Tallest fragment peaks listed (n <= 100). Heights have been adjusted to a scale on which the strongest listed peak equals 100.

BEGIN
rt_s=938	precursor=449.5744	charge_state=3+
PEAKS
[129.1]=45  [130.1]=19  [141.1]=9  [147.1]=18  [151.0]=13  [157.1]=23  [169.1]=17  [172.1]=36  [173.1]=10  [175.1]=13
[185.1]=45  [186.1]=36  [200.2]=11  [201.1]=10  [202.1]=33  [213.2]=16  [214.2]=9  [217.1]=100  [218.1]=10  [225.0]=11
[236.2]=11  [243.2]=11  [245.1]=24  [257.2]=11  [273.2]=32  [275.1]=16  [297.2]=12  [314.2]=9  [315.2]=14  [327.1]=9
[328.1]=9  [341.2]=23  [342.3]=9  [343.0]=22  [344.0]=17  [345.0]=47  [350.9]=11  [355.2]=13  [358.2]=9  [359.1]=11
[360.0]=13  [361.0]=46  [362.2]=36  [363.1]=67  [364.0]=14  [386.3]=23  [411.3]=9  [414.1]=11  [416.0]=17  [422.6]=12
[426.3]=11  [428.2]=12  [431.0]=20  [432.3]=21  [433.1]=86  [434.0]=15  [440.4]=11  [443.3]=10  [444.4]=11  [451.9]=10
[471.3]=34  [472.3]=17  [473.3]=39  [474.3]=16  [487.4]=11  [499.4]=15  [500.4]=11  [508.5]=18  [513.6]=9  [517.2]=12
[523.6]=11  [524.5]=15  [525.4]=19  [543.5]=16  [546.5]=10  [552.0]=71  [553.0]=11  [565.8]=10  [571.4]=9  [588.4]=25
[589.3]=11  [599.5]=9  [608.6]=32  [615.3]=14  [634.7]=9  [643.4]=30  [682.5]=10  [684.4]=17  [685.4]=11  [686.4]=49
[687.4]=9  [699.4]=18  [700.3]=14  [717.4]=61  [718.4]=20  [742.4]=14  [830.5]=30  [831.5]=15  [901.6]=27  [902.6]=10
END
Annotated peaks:
y1 +K	147.1
y5	588.4
y6 +E	717.4
y7 +I	830.5
y7^2+	416.0
y8 +A	901.6
y9^2+ +N	508.5
y10^2+ +S	552.0
y11^2+ +L	608.6
b2 +ML	245.1
b5 +SNA	517.2
y1-18	129.1
y2-18	257.2
y3-17	386.3
y5-17	571.4
b3-18	314.2
a2	217.1
b4-18 or b8-18^2+	428.2
y5 M+1	589.3
y6 M+1	718.4
y7 M+1	831.5
y8 M+1	902.6
Sequence: MLSNAIENAQKK
Match probability: 99%
Modifications: none
Elemental formula: C56H99N17O19S
Calculated monoisotopic mass: 1345.7024 Da
Mass error: -0.8 ppm
Share of listed intensity explained: 29%
Cleavages seen: 8 of 11
Measured neutral mass: 1345.701 Da

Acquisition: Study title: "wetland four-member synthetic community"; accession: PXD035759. The sample: organism: Ruminiclostridium cellulolyticum + Desulfovibrio vulgaris + Methanospirillum hungatei + Methanosaeta concilii; strain: H10 + Hildenborough + JF-1 + GP6; material: cells (quad-culture cell pellet); medium: modified VM medium with 10 g/L cellulose. The digesting enzyme was trypsin. Which instrument and fragmentation? LTQ Orbitrap Elite and HCD. Fragment tolerance: 0.5 m/z.